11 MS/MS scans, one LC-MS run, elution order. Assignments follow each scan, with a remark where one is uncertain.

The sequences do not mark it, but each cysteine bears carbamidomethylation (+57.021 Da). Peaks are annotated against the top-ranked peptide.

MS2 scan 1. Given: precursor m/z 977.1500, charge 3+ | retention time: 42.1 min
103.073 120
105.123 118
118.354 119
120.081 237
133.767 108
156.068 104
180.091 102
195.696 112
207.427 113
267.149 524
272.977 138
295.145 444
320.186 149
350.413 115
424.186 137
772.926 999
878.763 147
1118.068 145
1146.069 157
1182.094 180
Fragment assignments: 120.08: F immonium, 267.15: a2, 295.15: b2, 320.19: y6(2+), 424.19: b3, 772.93: y15(2+), 1146.07: y25(2+)
Peptide: FFEAAAGSGSSAGAGDGAGPQRLPEPGGRPR isolated at M+2 (tentative, 60%)

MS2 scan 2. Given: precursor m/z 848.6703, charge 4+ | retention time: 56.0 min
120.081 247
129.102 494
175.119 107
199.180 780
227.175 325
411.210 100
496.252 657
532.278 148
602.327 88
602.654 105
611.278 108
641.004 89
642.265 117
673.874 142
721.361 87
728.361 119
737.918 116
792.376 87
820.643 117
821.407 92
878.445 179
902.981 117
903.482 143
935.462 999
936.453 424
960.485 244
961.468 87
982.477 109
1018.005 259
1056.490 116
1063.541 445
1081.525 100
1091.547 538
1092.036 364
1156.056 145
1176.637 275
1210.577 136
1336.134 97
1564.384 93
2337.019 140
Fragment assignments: 120.08: F immonium, 175.12: y1, 199.18: a2, 227.18: b2, 411.21: y7(2+), 496.25: y4, 532.28: y10(2+), 602.33: y17(3+), 611.28: y5, 673.87: y13(2+), 721.36: b7, 737.92: y14(2+), 821.41: y7, 878.45: y8, 902.98: y17(2+), 903.48: y17(2+) iso1, 935.46: y9, 960.49: y18(2+), 982.48: b9, 1018.01: y19(2+), 1063.54: y10, 1081.53: b10, 1091.55: y20(2+), 1156.06: y21(2+), 1176.64: y11, 1210.58: b11, 1336.13: y24(2+)
Peptide: ILNN(+0.98)GHAFNVEFDDSQDKAVLKGGPLDGTYR (leaning, 80%); alternatively ILN(+0.98)NGHAFNVEFDDSQDKAVLKGGPLDGTYR (doubtful, 15%)
Positional isomers that this scan does not fully resolve.
From protein: Carbonic anhydrase 2 (CA2, P00918) | Location: 59-89

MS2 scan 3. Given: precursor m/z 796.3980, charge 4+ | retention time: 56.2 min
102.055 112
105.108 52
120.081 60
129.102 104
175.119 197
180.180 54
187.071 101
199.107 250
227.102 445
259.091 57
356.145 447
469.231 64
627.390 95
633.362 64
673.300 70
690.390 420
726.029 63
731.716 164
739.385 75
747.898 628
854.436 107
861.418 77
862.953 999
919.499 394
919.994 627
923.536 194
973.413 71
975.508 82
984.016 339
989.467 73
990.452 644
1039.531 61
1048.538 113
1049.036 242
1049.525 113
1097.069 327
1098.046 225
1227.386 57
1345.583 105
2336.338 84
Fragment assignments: 102.06: E immonium, 120.08: F immonium, 175.12: y1, 187.07: internal-GE, 199.11: internal-EP-CO, 227.10: internal-EP, 259.09: internal-EE, 356.15: internal-EPE, 469.23: internal-PEEL, 627.39: y5, 633.36: y10(2+), 673.30: b12(2+), 690.39: y11(2+), 731.72: y18(3+), 739.39: y12-NH3(2+), 747.90: y12(2+), 854.44: y14-NH3(2+), 861.42: b8, 862.95: y14(2+), 919.50: y15(2+), 919.99: y15(2+) iso1, 923.54: y8, 973.41: b9-NH3, 975.51: y16-NH3(2+), 984.02: y16(2+), 990.45: b9, 1039.53: y17-H2O(2+), 1048.54: y17(2+), 1049.04: y17(2+) iso1, 1097.07: y18(2+), 1345.58: b12
Peptide: KLNFN(+0.98)GEGEPEELMVDNWRPAQPLKNR (leaning, 70%); alternatively KLN(+0.98)FNGEGEPEELMVDNWRPAQPLKNR (doubtful, 15%)
Positional isomers that this scan does not fully resolve.
From protein: Carbonic anhydrase 2 (CA2, P00918) | Location: 227-253

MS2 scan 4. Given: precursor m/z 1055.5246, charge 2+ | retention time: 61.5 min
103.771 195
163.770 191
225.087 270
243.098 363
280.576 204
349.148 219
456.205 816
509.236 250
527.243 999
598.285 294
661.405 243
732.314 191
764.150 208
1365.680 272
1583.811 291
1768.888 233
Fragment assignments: 225.09: b2-H2O, 243.10: b2, 456.21: b4, 509.24: b5-H2O, 527.24: b5, 598.29: b6, 1365.68: y12, 1583.81: y14, 1768.89: y16
Peptide: (+26.02)-ESVNAAFEMTLTEGSKLEK (tentative, 40%)

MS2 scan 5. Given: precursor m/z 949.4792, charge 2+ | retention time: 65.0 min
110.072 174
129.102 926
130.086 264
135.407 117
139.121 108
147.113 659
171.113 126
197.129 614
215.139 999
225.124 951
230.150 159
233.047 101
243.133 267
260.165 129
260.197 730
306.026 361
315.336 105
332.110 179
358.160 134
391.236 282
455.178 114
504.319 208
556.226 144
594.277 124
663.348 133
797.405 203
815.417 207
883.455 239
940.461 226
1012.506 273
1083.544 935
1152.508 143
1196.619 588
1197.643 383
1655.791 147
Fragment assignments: 129.10: y1-H2O, 130.09: y1-NH3, 147.11: y1, 215.14: a2, 225.12: b2-H2O, 230.15: internal-TK, 243.13: b2, 260.20: y2, 332.11: internal-DDT, 358.16: b3, 391.24: y3, 455.18: b4-H2O, 504.32: y4, 556.23: b5-H2O, 797.41: b7-H2O, 815.42: b7, 883.46: y7, 940.46: precursor-H2O(2+), 1012.51: y8, 1083.54: y9, 1196.62: y10, 1655.79: y14
Peptide: (+42.01)-TVDDTKLAEYTDLMLK (fairly confident, 85%)
Precursor mass error: +2.5 ppm | Bond coverage: 10 of 15 | From protein: Calbindin (CALB1, P05937) | Location: 137-152

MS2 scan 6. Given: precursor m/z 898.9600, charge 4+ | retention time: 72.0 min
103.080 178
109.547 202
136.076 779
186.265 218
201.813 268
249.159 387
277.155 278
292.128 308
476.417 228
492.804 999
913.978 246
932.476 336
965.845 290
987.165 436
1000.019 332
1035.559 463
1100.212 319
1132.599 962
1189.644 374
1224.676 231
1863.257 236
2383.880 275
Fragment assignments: 136.08: Y immonium, 249.16: a2, 277.16: b2, 292.13: internal-YQ, 492.80: y9(2+), 932.48: y27(3+), 1035.56: y20(2+), 1132.60: y22(2+), 1224.68: y24(2+)
Peptide: LYQVEYAM(+15.99)EAIGHAGTCLGILANDGVLLAAERR isolated at M+2 (tentative, 55%)

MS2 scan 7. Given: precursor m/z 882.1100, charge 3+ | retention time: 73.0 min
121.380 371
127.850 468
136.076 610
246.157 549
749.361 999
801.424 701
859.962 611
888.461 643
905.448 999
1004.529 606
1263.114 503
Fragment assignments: 136.08: Y immonium, 246.16: y2, 749.36: y7, 905.45: y9, 1004.53: y10
Peptide: YFDGDLSKVPTMALTVGVGTVMDAR isolated at M+1 (tentative, 60%)

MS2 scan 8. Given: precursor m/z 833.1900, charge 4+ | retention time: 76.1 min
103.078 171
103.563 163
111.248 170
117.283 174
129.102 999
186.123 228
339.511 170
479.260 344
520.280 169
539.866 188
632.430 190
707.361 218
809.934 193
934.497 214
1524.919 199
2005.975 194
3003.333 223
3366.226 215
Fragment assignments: 129.10: y1-H2O, 186.12: b2, 479.26: y4, 707.36: y6, 934.50: y8
Peptide: GKVSEIINNAIVHYRDDLDLQNLIDFGQK isolated at M+2 (tentative, 45%); alternatively GKVSEIIN(+0.98)NAIVHYRDDLDLQNLIDFGQK isolated at M+1 (doubtful, 5%); alternatively GKVSEIINN(+0.98)AIVHYRDDLDLQNLIDFGQK isolated at M+1 (doubtful, 5%)
Deamidation and a 13C precursor both add about 1 Da.

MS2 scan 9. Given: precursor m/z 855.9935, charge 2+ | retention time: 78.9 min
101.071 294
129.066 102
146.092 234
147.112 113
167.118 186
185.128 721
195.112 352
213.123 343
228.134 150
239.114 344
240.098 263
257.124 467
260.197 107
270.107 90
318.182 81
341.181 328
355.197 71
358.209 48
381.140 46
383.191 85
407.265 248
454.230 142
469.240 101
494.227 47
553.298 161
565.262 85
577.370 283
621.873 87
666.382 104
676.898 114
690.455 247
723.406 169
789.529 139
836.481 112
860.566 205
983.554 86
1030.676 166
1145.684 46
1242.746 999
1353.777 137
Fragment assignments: 101.07: Q immonium, 147.11: y1, 185.13: a2, 195.11: b2-H2O, 213.12: b2, 228.13: internal-VQ, 257.12: internal-QQ, 260.20: y2, 270.11: internal-PDG, 318.18: internal-GIF, 341.18: b3, 383.19: internal-PDGL, 407.27: y3, 454.23: internal-PDGLA, 469.24: b4, 553.30: internal-PDGLAV, 577.37: y5, 621.87: y12(2+), 676.90: y13-H2O(2+), 690.46: y6, 789.53: y7, 860.57: y8, 1030.68: y10, 1145.68: y11, 1242.75: y12, 1353.78: y13-NH3
Peptide: (+42.01)-AVQQPDGLAVLGIFLK (fairly confident, 85%)
Precursor mass error: +0.5 ppm | Bond coverage: 12 of 15 | From protein: Carbonic anhydrase 2 (CA2, P00918) | Location: 133-148

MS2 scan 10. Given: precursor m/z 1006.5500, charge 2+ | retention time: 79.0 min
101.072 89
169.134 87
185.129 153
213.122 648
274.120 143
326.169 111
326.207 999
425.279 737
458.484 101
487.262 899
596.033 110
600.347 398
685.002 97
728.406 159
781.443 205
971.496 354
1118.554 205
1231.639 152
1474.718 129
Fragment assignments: 101.07: Q immonium, 185.13: a2, 213.12: b2, 326.21: b3, 425.28: b4, 487.26: y4, 600.35: y5, 728.41: y6, 781.44: b7, 971.50: y8, 1118.55: y9, 1231.64: y10, 1474.72: y12
Peptide: (+42.01)-AVIVIQDIFGWQLPNTR (fairly confident, 90%)
Precursor mass error: -1.8 ppm | Bond coverage: 10 of 16 | From protein: Carboxymethylenebutenolidase homolog (CMBL, Q96DG6) | Location: 44-60

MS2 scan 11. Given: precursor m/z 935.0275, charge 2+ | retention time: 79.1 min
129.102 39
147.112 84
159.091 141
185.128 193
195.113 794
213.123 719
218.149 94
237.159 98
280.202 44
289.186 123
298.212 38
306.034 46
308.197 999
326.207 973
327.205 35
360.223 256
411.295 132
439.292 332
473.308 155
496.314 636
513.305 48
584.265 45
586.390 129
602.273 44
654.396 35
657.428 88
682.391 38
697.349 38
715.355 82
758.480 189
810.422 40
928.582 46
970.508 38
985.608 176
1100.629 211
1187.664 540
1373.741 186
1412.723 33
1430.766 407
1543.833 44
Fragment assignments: 129.10: y1-H2O, 147.11: y1, 159.09: W immonium, 185.13: a2, 195.11: b2-H2O, 213.12: b2, 218.15: y2, 289.19: y3, 298.21: a3, 308.20: b3-H2O, 326.21: b3, 327.21: internal-IAAA, 360.22: y4, 411.30: a4, 439.29: b4, 473.31: y5, 496.31: b5, 586.39: y6, 654.40: a6, 657.43: y7, 682.39: b6, 758.48: y8, 928.58: y10, 985.61: y11, 1100.63: y12, 1187.66: y13, 1373.74: y14, 1430.77: y15, 1543.83: y16
Peptide: (+26.02)-VSLLGWSDGGITALIAAAK (fairly confident, 90%)
Precursor mass error: -0.2 ppm | Bond coverage: 16 of 18 | From protein: Serine hydrolase BPHL (BPHL, Q86WA6) | Location: 133-151

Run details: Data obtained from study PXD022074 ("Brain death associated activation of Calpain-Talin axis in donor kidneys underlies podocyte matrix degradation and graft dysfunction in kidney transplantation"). The sample derives from Homo sapiens. Recorded for this sample: run type: fraction series; material: kidney cortex biopsy, pooled; fraction: gel slice 18. Proteolytic enzyme: trypsin. Measured on Q Exactive HF.